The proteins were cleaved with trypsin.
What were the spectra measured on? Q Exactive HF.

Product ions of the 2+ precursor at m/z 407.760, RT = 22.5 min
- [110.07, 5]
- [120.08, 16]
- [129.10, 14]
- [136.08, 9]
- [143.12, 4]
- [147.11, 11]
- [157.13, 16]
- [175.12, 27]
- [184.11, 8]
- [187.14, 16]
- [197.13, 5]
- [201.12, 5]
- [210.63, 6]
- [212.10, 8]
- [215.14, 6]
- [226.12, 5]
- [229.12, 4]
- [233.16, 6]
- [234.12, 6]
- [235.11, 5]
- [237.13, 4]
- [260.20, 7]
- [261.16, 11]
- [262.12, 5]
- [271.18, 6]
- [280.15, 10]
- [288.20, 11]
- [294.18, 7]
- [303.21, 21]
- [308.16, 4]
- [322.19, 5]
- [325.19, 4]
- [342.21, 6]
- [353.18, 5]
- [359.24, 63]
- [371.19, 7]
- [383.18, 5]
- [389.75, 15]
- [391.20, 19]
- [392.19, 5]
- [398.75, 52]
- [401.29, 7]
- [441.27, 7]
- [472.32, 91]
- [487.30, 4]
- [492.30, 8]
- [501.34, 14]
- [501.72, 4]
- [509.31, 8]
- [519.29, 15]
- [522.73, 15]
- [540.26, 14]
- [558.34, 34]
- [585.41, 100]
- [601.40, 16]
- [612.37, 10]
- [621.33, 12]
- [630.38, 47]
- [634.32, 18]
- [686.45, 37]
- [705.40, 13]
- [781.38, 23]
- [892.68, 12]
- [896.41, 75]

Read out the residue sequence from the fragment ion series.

The precursor ion at m/z 407.760 carries charge 2+, so its neutral mass is 813.505 Da.

The y series goes from the C-terminus, and its starting value is water plus a proton (19.018):
y1 175.12: +156.10 = R
y2 288.20: +113.08 = L/I
y3 359.24: +71.04 = A
y4 472.32: +113.08 = L/I
y5 585.41: +113.09 = L/I
y6 686.45: +101.04 = T
From the end of the y ladder to the whole peptide (MH+): 128.06 = Q

The peptide QTLLAIR is the match, with a theoretical mass of 813.507 Da. The mass differences alone cannot distinguish L from I.

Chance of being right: 99%
Explained peaks: 585.41 -> y5, 472.32 -> y4, 359.24 -> y3, 398.75 -> parent-H2O^2, 686.45 -> y6, 175.12 -> y1, 288.20 -> y2, 212.10 -> b2-H2O, 509.31 -> b5-H2O, 271.18 -> y2-NH3, 342.21 -> y3-NH3, 325.19 -> b3-H2O